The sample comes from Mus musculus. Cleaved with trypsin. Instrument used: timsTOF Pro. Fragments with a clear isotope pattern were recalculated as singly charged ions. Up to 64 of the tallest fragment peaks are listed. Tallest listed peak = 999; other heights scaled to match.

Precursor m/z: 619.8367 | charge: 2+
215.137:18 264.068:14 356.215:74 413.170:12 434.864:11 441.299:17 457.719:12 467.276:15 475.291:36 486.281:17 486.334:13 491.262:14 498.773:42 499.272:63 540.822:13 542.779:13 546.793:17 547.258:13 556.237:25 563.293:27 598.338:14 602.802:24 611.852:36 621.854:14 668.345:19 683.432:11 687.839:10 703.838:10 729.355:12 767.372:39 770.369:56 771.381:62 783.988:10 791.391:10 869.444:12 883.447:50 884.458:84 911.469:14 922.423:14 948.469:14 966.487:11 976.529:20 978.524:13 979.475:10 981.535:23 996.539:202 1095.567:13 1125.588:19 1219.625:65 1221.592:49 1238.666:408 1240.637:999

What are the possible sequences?
IELIK[hydroxyisobutyryl]M[Oxidation]FDK
Estimated confidence: 0.90

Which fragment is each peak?
m/z 556.237: y4+
m/z 770.369: y5+
m/z 883.447: y6+
m/z 996.539: y7+
m/z 498.773: y7++
m/z 1125.588: y8+
m/z 563.293: y8++
m/z 356.215: b3+
m/z 683.432: b5+
m/z 546.793: b8++
m/z 978.524: y7-H2O+
m/z 215.137: a2+
m/z 1238.666: p+

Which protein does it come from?
Eukaryotic translation initiation factor 3 subunit B (Eif3b, Q8JZQ9), residues 589 to 597.

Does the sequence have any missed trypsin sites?
No.